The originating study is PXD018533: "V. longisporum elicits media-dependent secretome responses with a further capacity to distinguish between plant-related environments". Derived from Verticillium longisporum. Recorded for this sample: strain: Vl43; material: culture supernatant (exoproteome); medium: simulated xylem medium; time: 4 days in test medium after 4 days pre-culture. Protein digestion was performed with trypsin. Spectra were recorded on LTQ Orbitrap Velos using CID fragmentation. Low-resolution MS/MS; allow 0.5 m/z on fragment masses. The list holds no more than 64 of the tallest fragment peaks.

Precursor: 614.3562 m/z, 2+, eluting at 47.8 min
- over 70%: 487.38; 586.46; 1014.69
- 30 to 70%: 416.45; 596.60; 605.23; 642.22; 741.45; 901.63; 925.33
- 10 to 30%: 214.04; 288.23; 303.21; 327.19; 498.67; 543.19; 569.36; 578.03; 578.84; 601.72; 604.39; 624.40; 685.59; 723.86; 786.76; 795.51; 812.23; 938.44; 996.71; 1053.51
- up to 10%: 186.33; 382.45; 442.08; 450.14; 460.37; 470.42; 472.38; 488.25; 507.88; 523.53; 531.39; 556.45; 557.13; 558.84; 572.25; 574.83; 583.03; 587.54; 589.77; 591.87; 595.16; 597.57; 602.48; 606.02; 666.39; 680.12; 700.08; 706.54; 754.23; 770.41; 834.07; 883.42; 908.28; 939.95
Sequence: NVLDTVVALQR
How sure: almost certain
Formula: C53H94N16O17; Precursor error: -0.4 ppm; Cleavages seen: 9 of 10; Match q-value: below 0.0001; Measured neutral mass: 1226.698 Da
Fragment assignments:
- a2, 186.33
- b2, 214.04
- y2, 303.21
- b3, 327.19
- y3, 416.45
- b4, 442.08
- y4, 487.38
- y4 13C, 488.25
- y9^2, 507.88
- b5, 543.19
- y5-17, 569.36
- y5, 586.46
- y5 13C, 587.54
- precursor-18^2, 605.23
- b6-18, 624.40
- b6, 642.22
- y6, 685.59
- b7, 741.45
- y7, 786.76
- b8-17, 795.51
- y8-18, 883.42
- y8, 901.63
- b9, 925.33
- y9-18, 996.71
- y9, 1014.69
- b10, 1053.51